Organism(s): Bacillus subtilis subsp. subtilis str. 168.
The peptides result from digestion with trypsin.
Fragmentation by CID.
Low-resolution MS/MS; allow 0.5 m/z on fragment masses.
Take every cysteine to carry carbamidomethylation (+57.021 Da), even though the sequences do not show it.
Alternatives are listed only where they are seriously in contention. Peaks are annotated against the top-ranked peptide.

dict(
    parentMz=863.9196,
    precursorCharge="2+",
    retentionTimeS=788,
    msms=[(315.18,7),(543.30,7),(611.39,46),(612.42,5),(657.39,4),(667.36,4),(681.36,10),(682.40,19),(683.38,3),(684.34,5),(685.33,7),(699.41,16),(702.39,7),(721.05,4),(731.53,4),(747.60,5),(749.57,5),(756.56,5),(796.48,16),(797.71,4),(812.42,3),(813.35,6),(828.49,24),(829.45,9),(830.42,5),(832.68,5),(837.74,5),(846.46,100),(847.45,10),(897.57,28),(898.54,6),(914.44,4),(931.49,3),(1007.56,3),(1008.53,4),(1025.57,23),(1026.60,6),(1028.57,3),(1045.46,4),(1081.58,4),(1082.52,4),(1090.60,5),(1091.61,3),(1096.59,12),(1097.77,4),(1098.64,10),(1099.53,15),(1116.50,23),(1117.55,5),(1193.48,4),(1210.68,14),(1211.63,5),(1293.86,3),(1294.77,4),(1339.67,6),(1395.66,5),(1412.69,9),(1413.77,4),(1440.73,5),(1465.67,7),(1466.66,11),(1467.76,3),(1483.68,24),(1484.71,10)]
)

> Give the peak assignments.
315.18 = y3 +APK; 611.39 = y6 +PQA; 682.40 = y7 +A; 796.48 = y8 +N; 897.57 = y9 +T; 1025.57 = y10 +Q; 1096.59 = y11 +A; 1210.68 = y12 +N; 1339.67 = y13 +E; 1440.73 = y14 +T; 721.05 = y14++; 756.56 = y15++ +A; 702.39 = b7; 830.42 = b8 +Q; 931.49 = b9 +T; 1045.46 = b10 +N; 1116.50 = b11 +A; 1412.69 = b14 +PQA; 1483.68 = b15 +A; 1007.56 = y10-H2O; 1008.53 = y10-NH3; 684.34 = b7-H2O; 685.33 = b7-NH3; 812.42 = b8-H2O; 813.35 = b8-NH3; 914.44 = b9-NH3; 1028.57 = b10-NH3; 1098.64 = b11-H2O; 1099.53 = b11-NH3; 1395.66 = b14-NH3; 1465.67 = b15-H2O; 1466.66 = b15-NH3; 612.42 = y6 isotope; 683.38 = y7 isotope; 898.54 = y9 isotope; 1026.60 = y10 isotope; 1097.77 = y11 isotope; 1117.55 = b11 isotope; 1211.63 = y12 isotope; 1413.77 = b14 isotope; 1467.76 = b15-NH3 isotope; 1484.71 = b15 isotope

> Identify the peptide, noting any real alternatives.
NTATENAQTNAPQAAPK 99%

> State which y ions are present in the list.
y3, y6, y7, y8, y9, y10, y11, y12, y13, y14 and y15.

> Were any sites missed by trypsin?
Zero missed sites.